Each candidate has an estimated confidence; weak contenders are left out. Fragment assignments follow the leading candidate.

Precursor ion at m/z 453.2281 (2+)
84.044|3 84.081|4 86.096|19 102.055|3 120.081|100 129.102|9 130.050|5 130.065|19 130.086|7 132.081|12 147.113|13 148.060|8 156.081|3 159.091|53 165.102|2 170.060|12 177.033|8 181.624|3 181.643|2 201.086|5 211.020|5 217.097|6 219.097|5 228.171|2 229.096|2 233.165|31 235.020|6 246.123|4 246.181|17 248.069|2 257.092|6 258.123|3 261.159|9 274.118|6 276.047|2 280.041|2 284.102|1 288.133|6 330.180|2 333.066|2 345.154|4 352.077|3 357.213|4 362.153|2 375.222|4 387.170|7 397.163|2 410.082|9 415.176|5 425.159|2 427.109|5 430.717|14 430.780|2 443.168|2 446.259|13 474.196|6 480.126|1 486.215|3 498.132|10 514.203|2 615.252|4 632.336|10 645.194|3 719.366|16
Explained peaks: 84.044 (immonium E-H2O); 84.081 (immonium K-NH3); 102.055 (immonium E); 129.102 (y1-H2O); 130.086 (y1-NH3); 147.113 (y1); 159.091 (immonium W); 228.171 (y2-H2O); 246.123 (a2); 246.181 (y2); 274.118 (b2); 345.154 (internal SWA); 357.213 (y3-H2O); 375.222 (y3); 446.259 (y4); 474.196 (internal SWAE); 632.336 (y5); 719.366 (y6)
Leading candidate: WSWAEVK (99%)
Mods: none | Calculated mass: 904.4443 Da | Precursor neutral mass: 904.442 Da | Order not shown by the fragments: none

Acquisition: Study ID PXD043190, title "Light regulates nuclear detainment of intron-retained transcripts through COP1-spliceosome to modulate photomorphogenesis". Organism of origin: Arabidopsis thaliana. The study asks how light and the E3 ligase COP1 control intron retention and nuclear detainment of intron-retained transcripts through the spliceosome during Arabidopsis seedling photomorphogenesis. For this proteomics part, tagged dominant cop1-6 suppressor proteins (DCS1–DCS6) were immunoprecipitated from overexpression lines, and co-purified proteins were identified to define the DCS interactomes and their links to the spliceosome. Protein cleavage by trypsin. The instrument in this experiment was Orbitrap Fusion; ions were fragmented by HCD.